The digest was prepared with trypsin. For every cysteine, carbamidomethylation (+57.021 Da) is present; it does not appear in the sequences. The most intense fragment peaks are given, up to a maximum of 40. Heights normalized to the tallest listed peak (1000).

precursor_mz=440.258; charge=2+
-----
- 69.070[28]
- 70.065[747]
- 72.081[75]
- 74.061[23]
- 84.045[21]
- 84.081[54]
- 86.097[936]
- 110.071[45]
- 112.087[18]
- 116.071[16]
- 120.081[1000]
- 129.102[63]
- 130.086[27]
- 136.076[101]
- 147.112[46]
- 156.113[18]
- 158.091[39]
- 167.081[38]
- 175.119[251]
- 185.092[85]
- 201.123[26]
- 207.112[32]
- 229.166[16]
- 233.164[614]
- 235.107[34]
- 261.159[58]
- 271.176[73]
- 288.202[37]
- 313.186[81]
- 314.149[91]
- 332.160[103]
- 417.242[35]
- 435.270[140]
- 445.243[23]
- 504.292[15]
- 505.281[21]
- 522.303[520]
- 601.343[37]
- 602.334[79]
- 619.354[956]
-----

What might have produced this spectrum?
FIPSFIR (confident)

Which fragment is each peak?
ion	m/z
imm P	70.065
imm L/I	86.097
imm R-NH3	112.087
imm F	120.081
y1-NH3+	158.091
int PS-H2O	167.081
y1+	175.119
int PS	185.092
int SF-CO	207.112
a2+	233.164
int SF	235.107
b2+	261.159
y2-NH3+	271.176
y2+	288.202
int PSF-H2O	314.149
int PSF	332.160
y3+	435.270
b4+	445.243
y4-H2O+	504.292
y4-NH3+	505.281
y4+	522.303
y5-H2O+	601.343
y5-NH3+	602.334
y5+	619.354

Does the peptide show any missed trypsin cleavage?
None present.